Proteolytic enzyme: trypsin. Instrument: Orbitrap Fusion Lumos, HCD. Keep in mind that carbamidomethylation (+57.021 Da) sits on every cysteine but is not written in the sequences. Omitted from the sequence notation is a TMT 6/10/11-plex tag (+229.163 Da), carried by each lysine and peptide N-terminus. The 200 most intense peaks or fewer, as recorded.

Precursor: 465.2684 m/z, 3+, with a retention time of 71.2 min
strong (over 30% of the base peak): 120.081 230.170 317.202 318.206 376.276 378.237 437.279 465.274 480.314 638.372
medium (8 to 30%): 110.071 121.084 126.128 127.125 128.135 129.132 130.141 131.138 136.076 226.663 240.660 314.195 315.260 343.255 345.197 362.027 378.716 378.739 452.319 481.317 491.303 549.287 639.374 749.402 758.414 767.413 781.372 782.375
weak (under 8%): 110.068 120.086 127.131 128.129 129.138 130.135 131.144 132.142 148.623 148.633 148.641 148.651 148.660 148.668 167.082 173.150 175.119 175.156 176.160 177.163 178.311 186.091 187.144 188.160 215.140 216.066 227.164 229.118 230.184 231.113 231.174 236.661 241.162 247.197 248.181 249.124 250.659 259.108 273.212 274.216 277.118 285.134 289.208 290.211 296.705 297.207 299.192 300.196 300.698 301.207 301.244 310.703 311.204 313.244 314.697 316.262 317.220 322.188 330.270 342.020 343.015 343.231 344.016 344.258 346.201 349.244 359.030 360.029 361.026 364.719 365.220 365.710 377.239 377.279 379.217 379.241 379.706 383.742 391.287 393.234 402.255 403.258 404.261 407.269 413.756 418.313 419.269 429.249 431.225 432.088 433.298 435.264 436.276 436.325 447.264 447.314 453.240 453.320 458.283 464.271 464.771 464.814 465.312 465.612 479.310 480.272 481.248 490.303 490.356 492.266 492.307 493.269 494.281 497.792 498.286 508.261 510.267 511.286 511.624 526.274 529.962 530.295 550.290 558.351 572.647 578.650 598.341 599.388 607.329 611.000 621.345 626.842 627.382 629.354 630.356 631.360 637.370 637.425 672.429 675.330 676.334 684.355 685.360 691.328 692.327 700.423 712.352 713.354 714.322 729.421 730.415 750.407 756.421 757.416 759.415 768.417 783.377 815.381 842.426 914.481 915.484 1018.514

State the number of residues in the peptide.
Length: 7 residues.

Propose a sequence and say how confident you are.
IHFEFDK
Probability correct: 0.99

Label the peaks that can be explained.
376.276 y(1) | 491.303 y(2) | 638.372 y(3) | 767.413 y(4) | 914.481 y(5) | 526.274 y(6)^2+ | 343.255 b(1) | 480.314 b(2) | 240.660 b(2)^2+ | 627.382 b(3) | 314.195 b(3)^2+ | 756.421 b(4) | 378.716 b(4)^2+ | 1018.514 b(6) | 621.345 y(3)-NH3 | 749.402 y(4)-H2O | 315.260 a(1) | 452.319 a(2) | 599.388 a(3) | 249.124 internal-FE-CO | 259.108 internal-FE-H2O | 277.118 internal-FE | 285.134 internal-HF | 110.071 immonium H | 120.081 immonium F | 230.170 tag ion | 126.128 tag reporter | 127.125 tag reporter | 127.131 tag reporter | 128.129 tag reporter | 128.135 tag reporter | 129.132 tag reporter | 129.138 tag reporter | 130.135 tag reporter | 130.141 tag reporter | 131.138 tag reporter | 131.144 tag reporter | 121.084 immonium F 13C | 132.142 tag reporter 13C | 231.174 tag ion 13C | 241.162 b(2)^2+ 13C | 314.697 b(3)^2+ 13C | 316.262 a(1) 13C | 344.258 b(1) 13C | 377.279 y(1) 13C | 379.217 b(4)^2+ 13C | 453.320 a(2) 13C | 481.317 b(2) 13C | 492.307 y(2) 13C | 639.374 y(3) 13C | 750.407 y(4)-H2O 13C | 768.417 y(4) 13C | 915.484 y(5) 13C

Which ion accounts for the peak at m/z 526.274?
The peak at m/z 526.274 is assigned to y(6)^2+, which represents the last 6 residues (HFEFDK), charge 2+.

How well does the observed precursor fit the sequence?
That is an error of +1.9 ppm, since the calculated m/z is 465.2675.

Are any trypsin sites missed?
Missed sites: 0.